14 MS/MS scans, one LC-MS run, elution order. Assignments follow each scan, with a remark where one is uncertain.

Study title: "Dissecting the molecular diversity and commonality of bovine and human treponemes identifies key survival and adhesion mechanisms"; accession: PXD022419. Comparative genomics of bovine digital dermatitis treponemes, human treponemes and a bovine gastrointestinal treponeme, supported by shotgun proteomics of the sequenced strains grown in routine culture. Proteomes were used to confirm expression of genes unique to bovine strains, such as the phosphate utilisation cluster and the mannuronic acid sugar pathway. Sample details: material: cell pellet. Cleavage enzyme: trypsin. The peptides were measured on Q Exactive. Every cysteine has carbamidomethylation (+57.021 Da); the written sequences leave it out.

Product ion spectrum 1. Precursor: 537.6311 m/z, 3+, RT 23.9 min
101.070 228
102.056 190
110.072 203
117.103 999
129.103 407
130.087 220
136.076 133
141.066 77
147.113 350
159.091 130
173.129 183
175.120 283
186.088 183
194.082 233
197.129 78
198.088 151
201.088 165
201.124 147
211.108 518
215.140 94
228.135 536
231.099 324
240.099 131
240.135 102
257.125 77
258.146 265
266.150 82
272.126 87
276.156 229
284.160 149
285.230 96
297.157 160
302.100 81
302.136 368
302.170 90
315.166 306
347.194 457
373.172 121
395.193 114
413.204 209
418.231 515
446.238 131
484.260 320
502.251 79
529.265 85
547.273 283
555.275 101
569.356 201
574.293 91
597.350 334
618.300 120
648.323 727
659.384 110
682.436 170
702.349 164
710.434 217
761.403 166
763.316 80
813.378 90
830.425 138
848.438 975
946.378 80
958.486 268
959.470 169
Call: RQQALLAQQQAAER
Certainty: 90%
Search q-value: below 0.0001; Stretches of unproven order: R1-A4, A11-E13
Peak assignments:
175.120,y1
446.238,y4
574.293,y5
702.349,y6
830.425,y7
484.260,b4
597.350,b5
710.434,b6
813.378,y7-NH3
569.356,a5
682.436,a6
101.070,Imm-Q
102.056,Imm-E
Looks chimeric with: VQSITEAAEK (2+, m/z 538.29): y1 147.113, b2 228.135, y2 276.156, b3 315.166, y3 347.194, y4 418.231, y5 547.273, y6 648.323, y7 761.403, y8 848.438

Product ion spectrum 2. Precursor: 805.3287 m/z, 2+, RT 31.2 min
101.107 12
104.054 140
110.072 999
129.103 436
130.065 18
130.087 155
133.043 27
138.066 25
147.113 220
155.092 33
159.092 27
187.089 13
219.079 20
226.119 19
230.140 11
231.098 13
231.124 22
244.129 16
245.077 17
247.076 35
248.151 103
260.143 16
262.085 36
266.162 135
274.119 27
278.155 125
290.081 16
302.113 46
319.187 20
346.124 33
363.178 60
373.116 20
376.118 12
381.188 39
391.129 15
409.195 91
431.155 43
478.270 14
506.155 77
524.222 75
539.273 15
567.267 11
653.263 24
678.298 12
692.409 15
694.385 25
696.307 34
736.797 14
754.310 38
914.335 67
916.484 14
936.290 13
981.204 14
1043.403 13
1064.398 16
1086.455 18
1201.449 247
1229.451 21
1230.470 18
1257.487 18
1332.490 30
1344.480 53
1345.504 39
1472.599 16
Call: HKDWECTEDMMK
Certainty: 99%
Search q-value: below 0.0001; Stretches of unproven order: none
Peak assignments:
147.113,y1
278.155,y2
409.195,y3
524.222,y4
653.263,y5
754.310,y6
914.335,y7
1043.403,y8
1229.451,y9
1344.480,y10
1472.599,y11
736.797,y11++
266.162,b2
381.188,b3
567.267,b4
696.307,b5
1201.449,b9
1332.490,b10
129.103,y1-H2O
130.087,y1-NH3
260.143,y2-H2O
248.151,b2-H2O
363.178,b3-H2O
678.298,b5-H2O
539.273,a4
219.079,internal-DM-CO
231.098,internal-TE
244.129,internal-KD
245.077,internal-ED
247.076,internal-DM
262.085,internal-CT
274.119,internal-DW-CO
290.081,internal-EC
302.113,internal-DW
346.124,internal-TED
373.116,internal-ECT-H2O
376.118,internal-EDM
391.129,internal-ECT
431.155,internal-DWE
506.155,internal-CTED
101.107,Imm-K
104.054,Imm-M
110.072,Imm-H
133.043,Imm-C(cam)
159.092,Imm-W

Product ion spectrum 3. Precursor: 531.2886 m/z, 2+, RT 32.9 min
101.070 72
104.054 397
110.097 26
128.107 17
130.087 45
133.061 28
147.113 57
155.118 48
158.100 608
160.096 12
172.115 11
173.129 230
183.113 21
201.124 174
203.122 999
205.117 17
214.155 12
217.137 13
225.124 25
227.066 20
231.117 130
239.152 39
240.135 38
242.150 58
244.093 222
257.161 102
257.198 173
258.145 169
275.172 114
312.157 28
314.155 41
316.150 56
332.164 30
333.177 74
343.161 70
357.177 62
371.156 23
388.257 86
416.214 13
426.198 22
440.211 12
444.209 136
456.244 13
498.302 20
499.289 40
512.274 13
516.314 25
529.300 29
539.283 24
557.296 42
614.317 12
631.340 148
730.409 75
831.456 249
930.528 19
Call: MVTVDQIQK
Certainty: 99%
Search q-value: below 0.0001; Stretches of unproven order: none
Peak assignments:
147.113,y1
275.172,y2
388.257,y3
516.314,y4
631.340,y5
730.409,y6
831.456,y7
930.528,y8
231.117,b2
332.164,b3
130.087,y1-NH3
257.161,y2-H2O
258.145,y2-NH3
498.302,y4-H2O
499.289,y4-NH3
614.317,y5-NH3
314.155,b3-H2O
203.122,a2
173.129,internal-VT-CO
183.113,internal-VT-H2O
201.124,internal-VT
214.155,internal-QI-CO
242.150,internal-QI
244.093,internal-DQ
316.150,internal-TVD
343.161,internal-VDQ
357.177,internal-DQI
444.209,internal-TVDQ
456.244,internal-VDQI
101.070,Imm-Q
104.054,Imm-M

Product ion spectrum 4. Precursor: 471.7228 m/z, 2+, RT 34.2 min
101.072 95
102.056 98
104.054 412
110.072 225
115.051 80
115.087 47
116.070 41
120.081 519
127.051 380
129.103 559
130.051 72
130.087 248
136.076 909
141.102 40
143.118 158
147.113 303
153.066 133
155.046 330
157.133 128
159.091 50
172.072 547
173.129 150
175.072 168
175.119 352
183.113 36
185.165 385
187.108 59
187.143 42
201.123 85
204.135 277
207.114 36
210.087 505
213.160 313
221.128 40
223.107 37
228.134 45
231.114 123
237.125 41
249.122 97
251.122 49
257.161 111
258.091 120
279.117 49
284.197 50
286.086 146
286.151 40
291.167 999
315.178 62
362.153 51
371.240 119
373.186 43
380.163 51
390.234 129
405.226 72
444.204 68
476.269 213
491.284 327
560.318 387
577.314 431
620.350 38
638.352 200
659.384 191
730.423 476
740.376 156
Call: DSYTAMVR
Certainty: 99%
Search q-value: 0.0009; Stretches of unproven order: D1-S2, M6-V7
Peak assignments:
175.119,y1
405.226,y3
476.269,y4
577.314,y5
740.376,y6
257.161,y2-NH3
175.072,a2
104.054,Imm-M
136.076,Imm-Y
Looks chimeric with: GNMFTVSGK (2+, m/z 470.73): y1 147.113, b2 172.072, y2 204.135, y3 291.167, y4 390.234, y5 491.284, y6 638.352

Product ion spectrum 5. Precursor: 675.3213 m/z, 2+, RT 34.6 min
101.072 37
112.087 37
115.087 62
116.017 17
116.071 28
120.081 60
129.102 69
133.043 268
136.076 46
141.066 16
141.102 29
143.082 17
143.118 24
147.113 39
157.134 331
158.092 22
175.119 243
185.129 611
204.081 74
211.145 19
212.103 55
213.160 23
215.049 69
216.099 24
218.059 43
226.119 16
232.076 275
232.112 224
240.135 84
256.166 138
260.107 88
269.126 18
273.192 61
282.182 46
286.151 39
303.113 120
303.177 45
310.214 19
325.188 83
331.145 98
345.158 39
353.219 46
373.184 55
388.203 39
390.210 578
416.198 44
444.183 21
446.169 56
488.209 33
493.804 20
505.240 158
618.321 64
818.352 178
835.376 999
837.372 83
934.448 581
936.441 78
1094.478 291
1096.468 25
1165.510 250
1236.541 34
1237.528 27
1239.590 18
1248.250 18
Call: LAACVCGIDSQR
Certainty: 99%
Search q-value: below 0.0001; Stretches of unproven order: C6-G7
Peak assignments:
175.119,y1
303.177,y2
390.210,y3
505.240,y4
618.321,y5
835.376,y7
934.448,y8
1094.478,y9
1165.510,y10
1236.541,y11
185.129,b2
256.166,b3
416.198,b4
158.092,y1-NH3
286.151,y2-NH3
373.184,y3-NH3
488.209,y4-NH3
818.352,y7-NH3
157.134,a2
388.203,a4
115.087,internal-AA-CO
143.082,internal-AA
204.081,internal-AC-CO
216.099,internal-SQ
218.059,internal-CG
232.076,internal-AC
232.112,internal-CV-CO
260.107,internal-CV
303.113,internal-AAC
331.145,internal-ACV
446.169,internal-CGID
101.072,Imm-Q
112.087,Imm-R-NH3
133.043,Imm-C(cam)

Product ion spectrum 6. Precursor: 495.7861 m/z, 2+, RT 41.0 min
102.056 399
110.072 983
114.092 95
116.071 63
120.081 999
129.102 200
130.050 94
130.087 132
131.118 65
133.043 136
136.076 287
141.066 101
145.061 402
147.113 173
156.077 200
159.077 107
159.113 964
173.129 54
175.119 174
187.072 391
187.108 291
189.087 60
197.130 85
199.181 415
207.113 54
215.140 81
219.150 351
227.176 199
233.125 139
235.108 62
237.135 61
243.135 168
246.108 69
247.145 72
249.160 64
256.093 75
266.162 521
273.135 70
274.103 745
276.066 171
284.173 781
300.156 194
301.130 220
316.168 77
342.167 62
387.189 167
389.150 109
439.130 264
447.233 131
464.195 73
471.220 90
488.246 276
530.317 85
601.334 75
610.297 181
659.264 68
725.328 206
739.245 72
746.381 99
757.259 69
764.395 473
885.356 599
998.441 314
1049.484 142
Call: IIYIPSER
Certainty: 90%
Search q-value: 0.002; Stretches of unproven order: P5-E7
Peak assignments:
175.119,y1
488.246,y4
601.334,y5
764.395,y6
227.176,b2
471.220,y4-NH3
746.381,y6-H2O
199.181,a2
102.056,Imm-E
136.076,Imm-Y
Looks chimeric with: VSGELLCDYYHK (3+, m/z 495.24): y1 147.113, b2 187.108, y2 284.173, y3 447.233, y4 610.297, y5 725.328, y6 885.356, y7 998.441

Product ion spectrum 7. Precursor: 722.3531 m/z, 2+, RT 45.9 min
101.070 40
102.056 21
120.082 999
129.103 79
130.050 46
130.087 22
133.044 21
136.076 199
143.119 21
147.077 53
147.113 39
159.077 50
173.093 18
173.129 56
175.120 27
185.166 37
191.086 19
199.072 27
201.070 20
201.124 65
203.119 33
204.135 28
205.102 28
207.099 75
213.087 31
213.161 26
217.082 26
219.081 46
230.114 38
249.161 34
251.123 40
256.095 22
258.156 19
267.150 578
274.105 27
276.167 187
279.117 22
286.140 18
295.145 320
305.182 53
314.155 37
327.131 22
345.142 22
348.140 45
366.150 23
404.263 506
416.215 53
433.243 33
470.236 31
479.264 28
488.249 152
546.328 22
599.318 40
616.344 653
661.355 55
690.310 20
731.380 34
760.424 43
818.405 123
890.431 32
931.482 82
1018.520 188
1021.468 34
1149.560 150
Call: FFMSLSDPDTRK
Certainty: 99%
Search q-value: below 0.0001; Stretches of unproven order: S6-D7, P8-D9, T10-R11
Peak assignments:
147.113,y1
404.263,y3
616.344,y5
818.405,y7
931.482,y8
1018.520,y9
1149.560,y10
295.145,b2
129.103,y1-H2O
130.087,y1-NH3
599.318,y5-NH3
267.150,a2
173.129,internal-SL-CO
191.086,internal-MS-CO
199.072,internal-DT-H2O
201.070,internal-MS-H2O
201.124,internal-SL
213.087,internal-DP
217.082,internal-DT
219.081,internal-MS
251.123,internal-FM-CO
258.156,internal-TR
279.117,internal-FM
348.140,internal-FMS-H2O
366.150,internal-FMS
470.236,internal-PDTR
120.082,Imm-F
Looks chimeric with: QKQECLYIGDTAVDIQTGK (3+, m/z 723.03): y2 204.135, y3 305.182, y4 433.243, y5 546.328, y6 661.355, y7 760.424

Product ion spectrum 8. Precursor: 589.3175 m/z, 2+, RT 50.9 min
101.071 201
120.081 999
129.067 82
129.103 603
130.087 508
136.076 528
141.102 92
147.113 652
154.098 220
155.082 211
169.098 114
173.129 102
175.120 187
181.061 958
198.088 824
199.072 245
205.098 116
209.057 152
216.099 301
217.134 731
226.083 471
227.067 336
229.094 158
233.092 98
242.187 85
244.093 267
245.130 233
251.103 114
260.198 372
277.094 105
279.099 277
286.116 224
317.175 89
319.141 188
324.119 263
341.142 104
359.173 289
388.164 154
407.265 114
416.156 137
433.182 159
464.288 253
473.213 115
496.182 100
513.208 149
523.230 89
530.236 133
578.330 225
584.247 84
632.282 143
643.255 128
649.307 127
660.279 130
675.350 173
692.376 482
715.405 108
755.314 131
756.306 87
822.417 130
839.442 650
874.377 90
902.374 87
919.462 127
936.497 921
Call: YDALNAELLR
Certainty: 60%
Lower-ranked matches: none of these, probability 40%
Peak assignments:
175.120,y1
715.405,y6
279.099,b2
251.103,a2
136.076,Imm-Y
Looks chimeric with: QDPFNNGFLK (2+, m/z 590.30): y1 147.113, b2 244.093, y2 260.198, y3 407.265, y4 464.288, y5 578.330, y6 692.376, y7 839.442, y8 936.497

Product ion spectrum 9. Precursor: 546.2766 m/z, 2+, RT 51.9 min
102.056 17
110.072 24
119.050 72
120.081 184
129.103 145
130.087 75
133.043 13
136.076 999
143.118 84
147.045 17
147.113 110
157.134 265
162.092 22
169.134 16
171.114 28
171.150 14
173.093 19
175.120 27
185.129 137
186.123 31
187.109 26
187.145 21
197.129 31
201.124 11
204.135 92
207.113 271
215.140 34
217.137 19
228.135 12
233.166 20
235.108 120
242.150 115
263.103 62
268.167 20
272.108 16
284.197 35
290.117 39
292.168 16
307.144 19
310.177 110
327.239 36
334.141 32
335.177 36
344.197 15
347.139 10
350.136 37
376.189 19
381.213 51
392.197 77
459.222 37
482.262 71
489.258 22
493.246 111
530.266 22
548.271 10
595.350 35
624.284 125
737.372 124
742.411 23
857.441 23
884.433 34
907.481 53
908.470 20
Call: YADFLTAYK
Certainty: 99%
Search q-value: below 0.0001; Stretches of unproven order: Y1-A2
Peak assignments:
147.113,y1
310.177,y2
381.213,y3
482.262,y4
595.350,y5
742.411,y6
857.441,y7
235.108,b2
350.136,b3
129.103,y1-H2O
130.087,y1-NH3
292.168,y2-H2O
207.113,a2
173.093,internal-TA
187.145,internal-LT-CO
197.129,internal-LT-H2O
215.140,internal-LT
263.103,internal-DF
334.141,internal-ADF
376.189,internal-DFL
120.081,Imm-F
136.076,Imm-Y
Looks chimeric with: ALGIIMTGMGK (2+, m/z 546.30): b2 185.129, y2 204.135, b3 242.150, y3 335.177, y4 392.197, y5 493.246, y6 624.284, y7 737.372, y9 907.481

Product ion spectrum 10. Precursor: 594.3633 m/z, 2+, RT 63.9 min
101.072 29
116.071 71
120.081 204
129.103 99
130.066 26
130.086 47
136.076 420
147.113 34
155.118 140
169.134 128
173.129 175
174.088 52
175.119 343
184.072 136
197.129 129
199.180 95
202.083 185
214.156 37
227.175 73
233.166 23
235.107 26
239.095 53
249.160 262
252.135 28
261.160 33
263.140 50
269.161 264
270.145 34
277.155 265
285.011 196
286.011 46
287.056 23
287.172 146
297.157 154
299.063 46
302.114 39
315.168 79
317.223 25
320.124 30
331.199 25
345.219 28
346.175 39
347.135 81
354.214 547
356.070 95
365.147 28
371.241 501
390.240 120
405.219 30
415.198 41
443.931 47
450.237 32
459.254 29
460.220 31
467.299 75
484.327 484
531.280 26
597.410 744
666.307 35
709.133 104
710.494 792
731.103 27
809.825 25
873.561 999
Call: GGSIYLLLPVR
Certainty: 99%
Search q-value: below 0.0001; Stretches of unproven order: G1-S3, P9-V10
Peak assignments:
175.119,y1
371.241,y3
484.327,y4
597.410,y5
710.494,y6
873.561,y7
202.083,b3
315.168,b4
354.214,y3-NH3
467.299,y4-NH3
184.072,b3-H2O
297.157,b4-H2O
460.220,b5-H2O
174.088,a3
287.172,a4
169.134,internal-PV-CO
197.129,internal-PV
199.180,internal-LL-CO
227.175,internal-LL
249.160,internal-IY-CO
277.155,internal-IY
390.240,internal-IYL
136.076,Imm-Y

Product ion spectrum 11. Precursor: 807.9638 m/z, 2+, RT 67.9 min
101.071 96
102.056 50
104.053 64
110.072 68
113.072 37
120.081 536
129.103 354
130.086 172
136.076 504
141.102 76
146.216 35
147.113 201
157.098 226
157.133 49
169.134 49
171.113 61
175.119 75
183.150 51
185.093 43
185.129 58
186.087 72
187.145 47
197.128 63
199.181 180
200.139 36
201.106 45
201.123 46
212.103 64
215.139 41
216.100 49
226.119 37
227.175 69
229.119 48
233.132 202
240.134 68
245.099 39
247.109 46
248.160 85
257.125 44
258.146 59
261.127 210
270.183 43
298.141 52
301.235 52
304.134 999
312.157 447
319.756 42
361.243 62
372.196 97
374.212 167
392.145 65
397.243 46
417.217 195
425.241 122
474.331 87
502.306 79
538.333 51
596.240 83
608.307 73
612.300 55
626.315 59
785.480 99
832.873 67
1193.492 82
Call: GVM(+15.99)LLVSNPVDILTK
Certainty: 99%
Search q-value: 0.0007; Stretches of unproven order: G1-V2, L5-N8, P9-D11
Peak assignments:
147.113,y1
248.160,y2
361.243,y3
474.331,y4
785.480,y7
157.098,b2
304.134,b3
417.217,b4
130.086,y1-NH3
240.134,b3-CH4SO
129.103,a2
312.157,internal-PVD
374.212,internal-M(+15.99)LL
425.241,internal-PVDI
104.053,Imm-M

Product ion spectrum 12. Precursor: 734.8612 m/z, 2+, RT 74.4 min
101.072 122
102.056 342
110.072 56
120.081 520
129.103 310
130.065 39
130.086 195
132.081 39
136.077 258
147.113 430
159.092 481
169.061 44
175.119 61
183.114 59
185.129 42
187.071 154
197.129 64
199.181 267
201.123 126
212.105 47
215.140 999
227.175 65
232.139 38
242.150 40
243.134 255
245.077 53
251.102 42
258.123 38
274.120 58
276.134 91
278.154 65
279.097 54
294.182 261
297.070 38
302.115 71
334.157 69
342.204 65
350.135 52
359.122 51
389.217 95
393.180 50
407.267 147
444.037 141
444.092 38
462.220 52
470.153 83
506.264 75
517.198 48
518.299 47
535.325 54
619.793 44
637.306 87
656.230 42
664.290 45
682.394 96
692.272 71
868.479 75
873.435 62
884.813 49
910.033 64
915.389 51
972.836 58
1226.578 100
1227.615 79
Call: LEGGEDWFQLFK
Certainty: 99%
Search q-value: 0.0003; Stretches of unproven order: L1-E2, G3-D6
Peak assignments:
147.113,y1
294.182,y2
407.267,y3
535.325,y4
682.394,y5
868.479,y6
1226.578,y10
243.134,b2
129.103,y1-H2O
130.086,y1-NH3
518.299,y4-NH3
215.140,a2
169.061,internal-EG-H2O
187.071,internal-EG
242.150,internal-QL
245.077,internal-ED
274.120,internal-DW-CO
276.134,internal-FQ
302.115,internal-DW
334.157,internal-WF
359.122,internal-GGED
389.217,internal-FQL
101.072,Imm-Q
102.056,Imm-E
120.081,Imm-F
159.092,Imm-W
Looks chimeric with: ILDYAAWMLDMK (2+, m/z 735.36): b2 227.175, y2 278.154, b3 342.204, y3 393.180, y4 506.264, y5 637.306

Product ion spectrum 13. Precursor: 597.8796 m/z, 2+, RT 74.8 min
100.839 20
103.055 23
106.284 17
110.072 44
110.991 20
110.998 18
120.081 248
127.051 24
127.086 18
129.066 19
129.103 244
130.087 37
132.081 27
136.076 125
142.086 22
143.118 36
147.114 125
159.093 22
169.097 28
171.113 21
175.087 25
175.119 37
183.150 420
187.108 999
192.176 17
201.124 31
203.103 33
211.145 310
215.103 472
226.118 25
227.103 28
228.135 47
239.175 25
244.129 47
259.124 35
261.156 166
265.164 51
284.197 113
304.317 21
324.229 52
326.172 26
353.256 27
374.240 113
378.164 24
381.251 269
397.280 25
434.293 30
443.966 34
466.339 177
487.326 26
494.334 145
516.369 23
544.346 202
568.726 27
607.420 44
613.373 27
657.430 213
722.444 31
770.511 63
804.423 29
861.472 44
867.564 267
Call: DVLPLLGIINK
Certainty: 99%
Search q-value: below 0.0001; Stretches of unproven order: D1-V2
Peak assignments:
147.114,y1
261.156,y2
374.240,y3
487.326,y4
544.346,y5
657.430,y6
770.511,y7
867.564,y8
434.293,y8++
215.103,b2
129.103,y1-H2O
130.087,y1-NH3
244.129,y2-NH3
187.108,a2
143.118,internal-LG-CO
171.113,internal-LG
183.150,internal-LP-CO
211.145,internal-LP
228.135,internal-IN
284.197,internal-LLG
324.229,internal-LPL
381.251,internal-PLLG
397.280,internal-LLGI
494.334,internal-PLLGI
607.420,internal-PLLGII

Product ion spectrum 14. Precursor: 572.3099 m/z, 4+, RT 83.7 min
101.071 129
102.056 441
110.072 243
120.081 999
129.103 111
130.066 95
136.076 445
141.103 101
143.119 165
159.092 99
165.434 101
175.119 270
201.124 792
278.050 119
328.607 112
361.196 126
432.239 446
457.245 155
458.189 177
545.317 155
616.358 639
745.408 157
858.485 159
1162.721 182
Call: DINDIKPVYLEQLEAIAWR
Certainty: 90%
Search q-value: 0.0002; Stretches of unproven order: D1-D4, I5-Q12
Peak assignments:
175.119,y1
361.196,y2
432.239,y3
545.317,y4
616.358,y5
745.408,y6
858.485,y7
458.189,b4
201.124,a2
101.071,Imm-Q
102.056,Imm-E
136.076,Imm-Y
159.092,Imm-W